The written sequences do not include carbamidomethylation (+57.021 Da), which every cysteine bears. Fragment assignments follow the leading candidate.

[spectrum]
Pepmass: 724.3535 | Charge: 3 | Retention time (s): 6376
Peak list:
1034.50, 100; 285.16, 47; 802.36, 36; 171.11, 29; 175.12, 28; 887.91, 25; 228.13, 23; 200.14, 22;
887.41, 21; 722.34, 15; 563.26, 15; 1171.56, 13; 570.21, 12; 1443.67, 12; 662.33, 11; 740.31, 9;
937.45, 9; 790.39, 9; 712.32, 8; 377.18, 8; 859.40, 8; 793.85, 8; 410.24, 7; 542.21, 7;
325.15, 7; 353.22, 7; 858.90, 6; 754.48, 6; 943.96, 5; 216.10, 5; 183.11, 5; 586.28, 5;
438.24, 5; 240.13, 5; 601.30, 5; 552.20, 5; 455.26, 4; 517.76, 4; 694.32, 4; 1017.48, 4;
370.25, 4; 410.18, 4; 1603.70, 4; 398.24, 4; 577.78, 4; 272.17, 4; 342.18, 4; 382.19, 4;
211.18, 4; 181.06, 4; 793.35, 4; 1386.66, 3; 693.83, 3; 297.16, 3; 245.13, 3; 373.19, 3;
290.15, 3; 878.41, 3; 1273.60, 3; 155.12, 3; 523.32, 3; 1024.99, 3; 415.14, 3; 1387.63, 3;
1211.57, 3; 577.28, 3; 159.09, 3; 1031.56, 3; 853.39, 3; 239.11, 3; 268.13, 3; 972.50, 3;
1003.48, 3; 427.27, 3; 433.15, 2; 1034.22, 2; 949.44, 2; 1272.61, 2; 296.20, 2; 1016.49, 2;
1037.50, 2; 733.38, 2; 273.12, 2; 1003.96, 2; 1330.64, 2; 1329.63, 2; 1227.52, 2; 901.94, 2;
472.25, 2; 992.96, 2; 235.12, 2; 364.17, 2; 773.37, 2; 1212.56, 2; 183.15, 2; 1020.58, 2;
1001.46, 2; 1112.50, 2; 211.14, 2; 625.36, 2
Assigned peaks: y1 +R (175.12), y2 +D (290.15), y3 +S (377.18), y4 +W (563.26), y5 +V (662.33), y6 +Q (790.39), y7 +F (937.45), y8 +P (1034.50), y8²⁺ (517.76), y9 +H (1171.56), y9²⁺ (586.28), y10 +T (1272.61), y11 +G (1329.63), y12 +G (1386.66), y12²⁺ (693.83), y13 +G (1443.67), y13²⁺ (722.34), y14 +C (1603.70), y14²⁺ (802.36), y15²⁺ +I (858.90), y16²⁺ +G (887.41), y17²⁺ +L (943.96), b2 +GL (171.11), b3 +N (285.16), b4 +L (398.24), b5 +G (455.26), y2-NH3 (273.12), y8-H2O (1016.49), y8-NH3 (1017.48), y9-H2O²⁺ (577.28), y9-NH3²⁺ (577.78), y14-H2O²⁺ (793.35), y14-NH3²⁺ (793.85), y16-H2O²⁺ (878.41), b3-NH3 (268.13), b5-NH3 (438.24), a4 (370.25), int LN-CO (200.14), int GGT (216.10), int LN (228.13), int HP (235.12), int TH (239.11), int PF (245.13), int PFQ (373.19), int HPF (382.19), int PFQV (472.25), immonium W (159.09), y15²⁺ iso1 (859.40), y16²⁺ iso1 (887.91), y11 iso1 (1330.64)
Match: GLNLGICGGGTHPFQVWSDR (99%)
Share of listed intensity explained: 75%
Cleavages seen: 18 of 19
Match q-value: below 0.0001
From protein: Putative glutamate--cysteine ligase 2 (Rmet_3485, Q1LHL9)
Residues: 89-108
Species: Cupriavidus metallidurans
Observed mass: 2170.039 Da
Stretches of unproven order: G1-L2

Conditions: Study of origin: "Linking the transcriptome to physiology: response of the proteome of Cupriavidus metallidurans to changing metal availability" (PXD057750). The sample under study is from Cupriavidus metallidurans CH34. Sample details: medium: Tris-buffered mineral salt medium with sodium gluconate. Protease: trypsin. How were the spectra acquired? On Orbitrap Exploris 480, using HCD.